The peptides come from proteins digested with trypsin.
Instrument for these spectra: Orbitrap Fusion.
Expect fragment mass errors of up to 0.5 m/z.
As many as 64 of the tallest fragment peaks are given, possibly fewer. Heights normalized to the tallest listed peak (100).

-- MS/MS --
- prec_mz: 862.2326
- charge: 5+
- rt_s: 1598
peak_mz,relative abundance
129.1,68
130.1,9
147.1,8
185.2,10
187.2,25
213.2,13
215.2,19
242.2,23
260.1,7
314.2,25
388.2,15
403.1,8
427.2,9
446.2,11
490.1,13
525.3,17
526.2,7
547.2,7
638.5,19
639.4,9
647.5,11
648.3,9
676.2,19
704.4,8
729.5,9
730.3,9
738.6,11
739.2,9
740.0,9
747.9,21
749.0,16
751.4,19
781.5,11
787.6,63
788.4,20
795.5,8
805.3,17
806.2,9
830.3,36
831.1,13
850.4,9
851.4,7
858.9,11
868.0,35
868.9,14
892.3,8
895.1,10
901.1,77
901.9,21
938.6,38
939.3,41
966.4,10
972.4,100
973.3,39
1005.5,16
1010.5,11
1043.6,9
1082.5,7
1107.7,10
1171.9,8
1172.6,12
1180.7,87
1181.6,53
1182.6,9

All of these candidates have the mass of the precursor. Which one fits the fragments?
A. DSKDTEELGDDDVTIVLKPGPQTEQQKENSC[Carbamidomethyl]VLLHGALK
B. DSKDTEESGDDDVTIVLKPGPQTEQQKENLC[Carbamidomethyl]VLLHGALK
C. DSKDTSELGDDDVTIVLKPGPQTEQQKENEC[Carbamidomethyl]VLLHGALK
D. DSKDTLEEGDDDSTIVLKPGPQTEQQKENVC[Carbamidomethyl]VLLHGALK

B fits best. Totals of matched b and y ions: 18 for A, 27 for B, 17 for C and 17 for D.

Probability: 0.99
Labelled peaks:
| m/z | ion |
|---|---|
| 129.1 | y1-H2O |
| 147.1 | y1 |
| 242.2 | y2-H2O |
| 260.1 | y2 |
| 314.2 | y3-NH3 or b3-NH3 |
| 388.2 | y4 |
| 403.1 | b7^2 |
| 446.2 | b4 |
| 525.3 | y5 |
| 526.2 | y5 13C |
| 547.2 | b5 |
| 638.5 | y6 |
| 639.4 | y6 13C |
| 676.2 | b6 |
| 747.9 | b14^2 or y13^2 |
| 751.4 | y7 |
| 787.6 | y21^3 |
| 805.3 | b7 |
| 806.2 | b7 13C |
| 830.3 | y22^3 |
| 850.4 | y8 |
| 858.9 | precursor-H2O^5 |
| 868.0 | y23^3 |
| 892.3 | b8 |
| 901.1 | y24^3 |
| 938.6 | b26^3 or y25^3 |
| 972.4 | y26^3 |
| 1005.5 | y27^3 |
| 1010.5 | y9 |
| 1180.7 | y21^2 |